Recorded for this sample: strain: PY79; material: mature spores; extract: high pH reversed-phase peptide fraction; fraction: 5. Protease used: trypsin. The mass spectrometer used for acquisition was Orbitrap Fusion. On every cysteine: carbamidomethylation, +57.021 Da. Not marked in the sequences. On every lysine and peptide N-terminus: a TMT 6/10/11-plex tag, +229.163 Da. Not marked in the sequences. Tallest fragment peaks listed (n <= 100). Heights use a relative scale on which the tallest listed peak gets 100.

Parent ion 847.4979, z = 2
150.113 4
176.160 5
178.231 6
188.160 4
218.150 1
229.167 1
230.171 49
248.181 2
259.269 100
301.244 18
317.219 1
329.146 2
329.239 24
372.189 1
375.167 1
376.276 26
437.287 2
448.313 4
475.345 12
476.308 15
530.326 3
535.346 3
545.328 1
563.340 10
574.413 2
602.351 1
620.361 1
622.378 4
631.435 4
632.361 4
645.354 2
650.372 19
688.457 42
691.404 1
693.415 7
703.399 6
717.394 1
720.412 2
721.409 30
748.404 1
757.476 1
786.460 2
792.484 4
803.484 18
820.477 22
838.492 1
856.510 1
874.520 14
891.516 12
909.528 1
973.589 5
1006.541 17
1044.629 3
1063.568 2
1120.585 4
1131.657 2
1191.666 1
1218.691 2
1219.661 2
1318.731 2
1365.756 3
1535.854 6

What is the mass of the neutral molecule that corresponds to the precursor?
Taking the proton mass 1.00728 off the m/z and then multiplying by 2 gives 1692.981 Da.

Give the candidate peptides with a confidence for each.
VFSSAVAN[Deamidated]GGVVK
P(correct): 99%
Runners-up: none in contention

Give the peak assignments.
230.171 is intact tag, 301.244 is a1, 329.146 is int N[Deamidated]GGV, 329.239 is b1, 376.276 is y1, 448.313 is a2, 475.345 is y2, 476.308 is b2, 535.346 is a3, 545.328 is b3-H2O, 563.340 is b3, 574.413 is y3, 622.378 is a4, 631.435 is y4, 632.361 is b4-H2O, 650.372 is b4, 688.457 is y5, 693.415 is a5, 703.399 is b5-H2O, 721.409 is b5, 786.460 is y6-NH3, 792.484 is a6, 803.484 is y6, 820.477 is b6, 838.492 is precursor-H2O²⁺, 874.520 is y7, 891.516 is b7, 973.589 is y8, 1006.541 is b8, 1044.629 is y9, 1063.568 is b9, 1120.585 is b10, 1131.657 is y10, 1191.666 is a11, 1218.691 is y11, 1219.661 is b11, 1318.731 is b12, 1365.756 is y12

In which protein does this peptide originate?
Aspartate--tRNA(Asp/Asn) ligase (aspS, O32038), residues 313 to 325.

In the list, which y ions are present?
y1, y2, y3, y4, y5, y6, y7, y8, y9, y10, y11 and y12.

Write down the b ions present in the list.
b1, b2, b3, b4, b5, b6, b7, b8, b9, b10, b11 and b12.